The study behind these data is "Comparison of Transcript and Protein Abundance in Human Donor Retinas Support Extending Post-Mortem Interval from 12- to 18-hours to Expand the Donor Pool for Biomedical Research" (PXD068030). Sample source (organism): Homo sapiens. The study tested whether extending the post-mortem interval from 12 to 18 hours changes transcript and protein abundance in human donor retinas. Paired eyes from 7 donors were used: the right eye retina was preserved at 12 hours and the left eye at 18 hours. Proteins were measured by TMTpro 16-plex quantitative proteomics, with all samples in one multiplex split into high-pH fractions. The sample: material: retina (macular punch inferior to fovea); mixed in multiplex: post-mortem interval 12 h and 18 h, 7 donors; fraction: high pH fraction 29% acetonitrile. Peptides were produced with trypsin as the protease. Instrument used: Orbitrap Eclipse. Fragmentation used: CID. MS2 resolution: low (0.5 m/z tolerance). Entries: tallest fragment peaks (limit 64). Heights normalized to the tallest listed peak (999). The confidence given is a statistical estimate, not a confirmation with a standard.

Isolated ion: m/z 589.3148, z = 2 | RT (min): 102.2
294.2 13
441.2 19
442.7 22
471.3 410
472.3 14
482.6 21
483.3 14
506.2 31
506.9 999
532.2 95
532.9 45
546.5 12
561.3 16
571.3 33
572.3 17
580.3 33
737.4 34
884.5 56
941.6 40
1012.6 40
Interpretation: [TMTpro]-AVDFFGAF - 0.90
PTMs: a TMTpro tag on the N-terminus
Elemental formula: C52[13C]7H81N9[15N]2O14
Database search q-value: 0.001
Protein: Protein transport protein Sec24C (SEC24C, P53992)
Protein's organism: Homo sapiens
Precursor neutral mass: 1176.615 Da
Marked peaks:
294.2: y3
441.2: y4
737.4: b4
884.5: b5
941.6: b6
1012.6: b7
571.3: y5-NH3
580.3: parent-H2O++